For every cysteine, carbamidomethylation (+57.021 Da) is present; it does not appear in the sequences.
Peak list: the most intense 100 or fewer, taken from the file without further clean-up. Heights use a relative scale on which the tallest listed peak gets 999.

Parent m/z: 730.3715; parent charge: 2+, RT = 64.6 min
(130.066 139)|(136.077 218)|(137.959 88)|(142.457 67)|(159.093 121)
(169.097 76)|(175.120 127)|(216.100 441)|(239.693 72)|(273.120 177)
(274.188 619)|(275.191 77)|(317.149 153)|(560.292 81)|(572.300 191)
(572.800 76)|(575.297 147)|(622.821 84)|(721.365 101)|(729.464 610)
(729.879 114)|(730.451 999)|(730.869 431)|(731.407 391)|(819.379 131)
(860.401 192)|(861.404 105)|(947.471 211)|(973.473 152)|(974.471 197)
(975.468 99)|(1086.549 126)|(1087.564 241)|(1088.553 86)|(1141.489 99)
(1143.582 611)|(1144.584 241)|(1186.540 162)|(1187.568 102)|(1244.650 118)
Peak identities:
- W immonium, 159.093
- y1, 175.120
- b2, 216.100
- y2, 274.188
- y2 13C, 275.191
- b3, 317.149
- y9^2, 572.300
- y9^2 13C, 572.800
- y4, 575.297
- y10^2, 622.821
- prec-H2O^2, 721.365
- y6, 819.379
- y7, 947.471
- y9, 1143.582
- y9 13C, 1144.584
- b10, 1186.540
- y10, 1244.650
Likeliest peptide: TNTPVKEDWN[Deamidated]VR - 90%
Modifications: deamidation on N10
Molecular formula: C63H98N18O22
Monoisotopic mass: 1458.7103 Da
Error: +12.4 ppm
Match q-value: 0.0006
From protein: General transcription factor II-I (GTF2I, P78347)
Protein positions: 556-567
Taxon: Homo sapiens
Measured neutral mass: 1458.728 Da
Stretches of unproven order: T1-N2, P4-V5, E7-D8, W9-N10

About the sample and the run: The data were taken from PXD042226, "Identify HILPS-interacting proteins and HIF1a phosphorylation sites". Sample: Homo sapiens. Conditions of this sample: material: RNA pull-down eluate; treatment: bait: biotinylated antisense HILPS RNA (control). The peptides come from proteins digested with trypsin. Spectra were acquired by HCD fragmentation; the instrument was Q Exactive.